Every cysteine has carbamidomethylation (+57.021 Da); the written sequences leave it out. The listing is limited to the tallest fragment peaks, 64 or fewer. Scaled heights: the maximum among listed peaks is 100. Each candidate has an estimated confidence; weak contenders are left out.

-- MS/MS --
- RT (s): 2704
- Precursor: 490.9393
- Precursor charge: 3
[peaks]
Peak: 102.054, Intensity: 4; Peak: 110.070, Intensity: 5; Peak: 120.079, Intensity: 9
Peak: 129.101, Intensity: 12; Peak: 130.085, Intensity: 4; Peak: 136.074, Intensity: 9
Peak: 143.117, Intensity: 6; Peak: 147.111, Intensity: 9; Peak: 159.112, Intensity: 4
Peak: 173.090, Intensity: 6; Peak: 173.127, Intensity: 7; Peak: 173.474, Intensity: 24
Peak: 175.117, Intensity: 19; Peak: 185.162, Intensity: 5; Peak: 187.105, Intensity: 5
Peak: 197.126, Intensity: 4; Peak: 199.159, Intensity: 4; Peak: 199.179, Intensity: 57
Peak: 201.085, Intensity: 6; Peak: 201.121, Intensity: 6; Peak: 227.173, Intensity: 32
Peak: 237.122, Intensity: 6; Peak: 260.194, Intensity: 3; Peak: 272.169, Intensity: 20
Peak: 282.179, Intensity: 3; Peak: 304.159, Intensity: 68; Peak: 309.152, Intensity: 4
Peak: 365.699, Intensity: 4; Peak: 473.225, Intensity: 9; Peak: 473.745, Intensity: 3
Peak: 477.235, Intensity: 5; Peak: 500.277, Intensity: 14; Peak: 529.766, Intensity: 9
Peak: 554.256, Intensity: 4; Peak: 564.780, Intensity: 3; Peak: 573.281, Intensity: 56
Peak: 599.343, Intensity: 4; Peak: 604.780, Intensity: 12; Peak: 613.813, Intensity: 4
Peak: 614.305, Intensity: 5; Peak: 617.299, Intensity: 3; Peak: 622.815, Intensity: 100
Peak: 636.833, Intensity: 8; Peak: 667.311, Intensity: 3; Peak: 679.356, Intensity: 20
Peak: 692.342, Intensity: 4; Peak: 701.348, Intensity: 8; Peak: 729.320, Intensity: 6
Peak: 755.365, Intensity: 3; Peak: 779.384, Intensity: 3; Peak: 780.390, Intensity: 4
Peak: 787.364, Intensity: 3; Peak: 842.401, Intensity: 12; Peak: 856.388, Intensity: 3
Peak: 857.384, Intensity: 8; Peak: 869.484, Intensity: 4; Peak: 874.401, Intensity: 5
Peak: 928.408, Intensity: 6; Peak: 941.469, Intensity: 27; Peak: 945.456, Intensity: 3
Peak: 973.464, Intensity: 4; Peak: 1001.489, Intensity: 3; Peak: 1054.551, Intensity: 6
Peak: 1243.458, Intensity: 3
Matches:
1) LLVSLAQGNRDER (0.99)
Monoisotopic mass: 1469.7950 Da
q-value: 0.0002
Fragment annotation: 175.117 is y1 | 304.159 is y2 | 874.401 is y7 | 473.225 is y8^2 | 529.766 is y9^2 | 573.281 is y10^2 | 622.815 is y11^2 | 679.356 is y12^2 | 227.173 is b2 | 729.320 is y6-NH3 | 856.388 is y7-H2O | 857.384 is y7-NH3 | 928.408 is y8-NH3 | 613.813 is y11-H2O^2 | 614.305 is y11-NH3^2 | 199.179 is a2 | 159.112 is int. VS-CO | 173.127 is int. SL-CO | 187.105 is int. VS | 201.121 is int. SL | 102.054 is E immonium

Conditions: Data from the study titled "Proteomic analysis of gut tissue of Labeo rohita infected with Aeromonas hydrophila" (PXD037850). Taxonomy: Labeo rohita. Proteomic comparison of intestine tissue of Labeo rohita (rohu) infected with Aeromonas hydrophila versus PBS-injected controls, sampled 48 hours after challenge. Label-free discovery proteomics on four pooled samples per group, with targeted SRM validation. Recorded for this sample: material: intestine tissue; treatment: vehicle (PBS injection); time: 48 hours post infection. Protease used: trypsin. Spectra were recorded on Orbitrap Fusion using HCD fragmentation.